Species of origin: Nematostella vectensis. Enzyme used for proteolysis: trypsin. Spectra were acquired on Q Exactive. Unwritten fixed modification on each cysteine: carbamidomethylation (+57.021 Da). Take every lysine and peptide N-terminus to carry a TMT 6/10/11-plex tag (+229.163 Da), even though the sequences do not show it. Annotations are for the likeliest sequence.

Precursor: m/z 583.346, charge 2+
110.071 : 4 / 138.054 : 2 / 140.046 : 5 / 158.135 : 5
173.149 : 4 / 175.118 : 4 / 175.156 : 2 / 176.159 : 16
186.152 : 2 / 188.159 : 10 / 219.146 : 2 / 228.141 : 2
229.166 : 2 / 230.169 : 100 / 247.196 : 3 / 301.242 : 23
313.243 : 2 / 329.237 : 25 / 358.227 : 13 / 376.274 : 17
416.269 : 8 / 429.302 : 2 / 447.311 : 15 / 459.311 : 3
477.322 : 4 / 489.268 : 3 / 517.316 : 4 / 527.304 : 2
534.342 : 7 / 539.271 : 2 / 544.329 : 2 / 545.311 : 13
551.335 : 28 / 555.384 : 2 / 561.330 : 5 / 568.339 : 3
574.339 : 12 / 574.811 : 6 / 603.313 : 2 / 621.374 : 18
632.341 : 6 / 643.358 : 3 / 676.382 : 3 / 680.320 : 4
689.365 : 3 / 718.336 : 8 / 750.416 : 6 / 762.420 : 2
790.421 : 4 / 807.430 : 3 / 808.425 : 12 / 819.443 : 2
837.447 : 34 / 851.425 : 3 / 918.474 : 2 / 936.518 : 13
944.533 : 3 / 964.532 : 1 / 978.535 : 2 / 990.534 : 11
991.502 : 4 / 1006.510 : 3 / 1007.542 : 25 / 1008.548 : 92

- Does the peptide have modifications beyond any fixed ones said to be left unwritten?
  No.

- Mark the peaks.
  230.169 -> tag ion, 837.447 -> y6, 329.237 -> b1, 301.242 -> a1, 621.374 -> y4, 376.274 -> y1, 545.311 -> b3, 574.339 -> p-H2O 2+, 416.269 -> b2, 534.342 -> y3, 750.416 -> y5, 632.341 -> b4, 517.316 -> a3, 477.322 -> y2, 459.311 -> y2-H2O, 689.365 -> b5, 819.443 -> y6-H2O, 527.304 -> b3-H2O

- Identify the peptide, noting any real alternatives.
  VSESGTK
Match probability: 0.99

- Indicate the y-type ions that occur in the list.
  y1, y2, y3, y4, y5 and y6.

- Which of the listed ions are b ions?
  b1, b2, b3, b4 and b5.